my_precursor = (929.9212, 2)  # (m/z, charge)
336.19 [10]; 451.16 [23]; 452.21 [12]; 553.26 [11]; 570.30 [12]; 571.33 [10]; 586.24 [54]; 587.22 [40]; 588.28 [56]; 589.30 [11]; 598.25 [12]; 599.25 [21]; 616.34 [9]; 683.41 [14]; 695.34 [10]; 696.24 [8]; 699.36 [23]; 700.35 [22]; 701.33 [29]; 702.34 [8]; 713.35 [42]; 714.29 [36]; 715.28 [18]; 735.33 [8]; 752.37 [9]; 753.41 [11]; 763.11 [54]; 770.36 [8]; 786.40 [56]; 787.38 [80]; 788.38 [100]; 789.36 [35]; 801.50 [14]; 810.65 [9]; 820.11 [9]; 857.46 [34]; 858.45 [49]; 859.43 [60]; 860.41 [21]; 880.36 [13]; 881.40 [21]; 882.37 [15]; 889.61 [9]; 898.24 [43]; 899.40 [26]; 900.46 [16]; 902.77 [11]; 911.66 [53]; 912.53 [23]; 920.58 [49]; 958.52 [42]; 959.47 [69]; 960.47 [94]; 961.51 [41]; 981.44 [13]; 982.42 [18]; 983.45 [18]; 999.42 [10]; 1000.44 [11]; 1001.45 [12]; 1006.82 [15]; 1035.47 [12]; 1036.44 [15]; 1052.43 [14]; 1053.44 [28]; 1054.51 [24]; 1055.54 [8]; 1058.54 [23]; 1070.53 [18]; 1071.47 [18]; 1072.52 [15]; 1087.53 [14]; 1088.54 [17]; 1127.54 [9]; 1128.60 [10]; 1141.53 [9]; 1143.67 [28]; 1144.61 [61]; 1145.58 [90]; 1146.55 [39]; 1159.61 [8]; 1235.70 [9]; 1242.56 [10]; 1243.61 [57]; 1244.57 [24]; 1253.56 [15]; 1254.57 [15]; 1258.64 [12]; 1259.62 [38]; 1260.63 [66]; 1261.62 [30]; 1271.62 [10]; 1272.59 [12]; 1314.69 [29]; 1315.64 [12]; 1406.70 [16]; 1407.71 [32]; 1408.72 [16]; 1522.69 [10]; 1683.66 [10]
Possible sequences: {"YGNPIAGQFEVC(cam)AM(ox)ASK": "good, 90%"}
PTMs: carbamidomethylation on C12 and oxidation on M14; Formula: C80H123N21O26S2; Theoretical neutral mass: 1857.8390 Da; Explained intensity: 20%; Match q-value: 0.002; Source protein: MIR domain-containing protein (CHLRE_13g571750v5, A8HSJ6); Residues: 175-191; Species: Chlamydomonas reinhardtii; Precursor neutral mass: 1857.828 Da
Peaks accounted for:
y6+	683.41
y8+	911.66
y9+	1058.54
y11+	1243.61
y12+	1314.69
y14++	763.11
y15++	820.11
b6+	616.34
b8+	801.50
b13+	1407.71
b6-H2O+	598.25
b6-NH3+	599.25
b11-NH3+	1159.61
a6+	588.28
prec-H2O++	920.58
y8+ M+1	912.53
y11+ M+1	1244.57
y12+ M+1	1315.64
b13+ M+1	1408.72

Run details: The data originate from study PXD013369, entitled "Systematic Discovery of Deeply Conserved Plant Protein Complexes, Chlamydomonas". The sample under study is from Chlamydomonas reinhardtii. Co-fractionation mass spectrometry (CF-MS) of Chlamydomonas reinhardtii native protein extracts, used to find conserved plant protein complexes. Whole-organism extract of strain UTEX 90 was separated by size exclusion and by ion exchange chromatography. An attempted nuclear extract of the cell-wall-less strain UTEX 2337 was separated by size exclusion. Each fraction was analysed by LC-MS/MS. Sample details: run type: fraction series; strain: UTEX 2337 (cell wall-less); material: whole cells; extract: nuclear extract (CelLytic PN kit); method: size exclusion fractionation (BioSep-SEC-s4000), Orbitrap Fusion; fraction: 34. The digest was prepared with trypsin. The fragment scans are low resolution (about ±0.5 m/z).